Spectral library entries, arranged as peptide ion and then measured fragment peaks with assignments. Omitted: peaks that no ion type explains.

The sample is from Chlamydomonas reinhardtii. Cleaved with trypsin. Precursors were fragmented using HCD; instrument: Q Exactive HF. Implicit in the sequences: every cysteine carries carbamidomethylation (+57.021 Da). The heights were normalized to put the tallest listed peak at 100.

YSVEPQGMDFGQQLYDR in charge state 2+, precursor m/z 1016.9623
158.09 7 = y1-NH3
159.11 13 = int SV-CO
169.10 7 = int SV-H2O
175.12 100 = y1
186.09 7 = int QG
187.11 9 = int SV
198.12 10 = int PQ-CO
201.12 8 = int VE-CO
223.11 21 = a2
226.12 62 = int PQ
229.12 9 = int VE
233.09 28 = b2-H2O
251.10 21 = b2
283.14 27 = int PQG
290.15 8 = y2
314.15 7 = int GQQ
332.16 22 = b3-H2O
333.15 9 = int FGQ
453.21 17 = y3
529.21 11 = int PQGMD
879.44 17 = y7
1026.50 32 = y8
1141.52 15 = y9
1329.60 20 = y11
1554.70 28 = y13
Estimated probability: 99%

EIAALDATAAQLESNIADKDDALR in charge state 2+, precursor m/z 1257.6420
175.12 41 = y1
185.13 13 = int IA
215.14 44 = a2
225.12 9 = b2-H2O
229.12 10 = int LD
243.13 39 = b2
256.17 20 = int IAA
296.16 67 = b3-H2O
300.16 24 = int ALD
314.17 64 = b3
357.21 10 = a4
359.24 80 = y3
367.20 33 = b4-H2O
371.19 35 = int QLE
385.21 57 = b4
430.19 11 = int ADKD
442.23 12 = int AQLE
474.27 71 = y4
480.29 11 = b5-H2O
498.30 13 = b5
589.29 16 = y5
595.31 10 = b6-H2O
717.39 100 = y6
767.40 11 = b8-H2O
832.42 19 = y7
903.45 30 = y8
1016.54 12 = y9
1130.58 15 = y10
1217.61 45 = y11
1328.64 10 = y12-H2O
1346.66 44 = y12
1459.74 46 = y13
1569.78 12 = y14-H2O
1570.77 23 = y14-NH3
1587.80 26 = y14
1658.83 54 = y15
1729.87 46 = y16
1830.91 35 = y17
1901.96 20 = y18
2017.01 32 = y19
2130.08 9 = y20
Estimated probability: 99%

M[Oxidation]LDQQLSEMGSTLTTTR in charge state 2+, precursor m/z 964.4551
175.12 60 = y1
197.13 31 = b2-CH4SO
233.13 100 = a2
259.14 11 = y2-NH3
261.13 78 = b2
276.17 16 = y2
312.15 32 = b3-CH4SO
358.14 14 = b3-H2O
372.15 23 = int DQQ
376.15 50 = b3
377.22 20 = y3
440.21 24 = b4-CH4SO
478.26 22 = y4
504.22 21 = b4
591.35 16 = y5
632.28 13 = b5
692.40 13 = y6
779.43 11 = y7
836.45 53 = y8
967.49 56 = y9
1096.53 36 = y10
1165.56 15 = y11-H2O
1183.56 97 = y11
1278.65 12 = y12-H2O
1296.65 60 = y12
1424.71 26 = y13
1552.78 18 = y14
Estimated probability: 90%